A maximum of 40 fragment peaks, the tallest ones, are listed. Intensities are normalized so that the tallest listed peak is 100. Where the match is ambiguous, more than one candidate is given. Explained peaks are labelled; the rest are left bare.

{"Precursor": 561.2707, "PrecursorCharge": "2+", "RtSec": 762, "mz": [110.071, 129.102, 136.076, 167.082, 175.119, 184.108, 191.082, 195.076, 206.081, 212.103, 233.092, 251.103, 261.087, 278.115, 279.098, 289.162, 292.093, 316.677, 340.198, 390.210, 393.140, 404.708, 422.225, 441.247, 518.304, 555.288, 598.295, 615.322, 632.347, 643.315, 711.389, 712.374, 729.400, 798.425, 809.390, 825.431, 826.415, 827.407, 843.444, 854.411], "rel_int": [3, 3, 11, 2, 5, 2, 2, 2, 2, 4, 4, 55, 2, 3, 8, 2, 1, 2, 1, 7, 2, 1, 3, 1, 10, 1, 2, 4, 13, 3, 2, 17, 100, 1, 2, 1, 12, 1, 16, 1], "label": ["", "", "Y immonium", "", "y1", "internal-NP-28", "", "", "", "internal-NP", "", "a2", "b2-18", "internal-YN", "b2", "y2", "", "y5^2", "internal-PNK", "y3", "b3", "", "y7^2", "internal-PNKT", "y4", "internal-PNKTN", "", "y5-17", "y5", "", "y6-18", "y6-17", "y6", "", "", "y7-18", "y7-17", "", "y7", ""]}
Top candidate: DYNPNKTNR, firm
PTMs: none | Theoretical neutral mass: 1120.5261 Da | Mass error: +0.6 ppm | Cleavages seen: 7 of 8 | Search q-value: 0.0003 | From protein: Polycomb protein EED (EED, O75530) | Position in protein: 279-287 | Taxon: Homo sapiens | Order not shown by the fragments: D1-Y2

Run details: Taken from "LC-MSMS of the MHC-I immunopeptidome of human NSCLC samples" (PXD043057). The specimen is from Homo sapiens. Conditions of this sample: material: lung tumor tissue; clinical group: non-small cell lung carcinoma; extract: MHC class I immunoprecipitation (W6/32), eluted peptides. Was there a digestion step? No, the peptides were measured without protease treatment. The experiment used orbitrap as its mass spectrometer.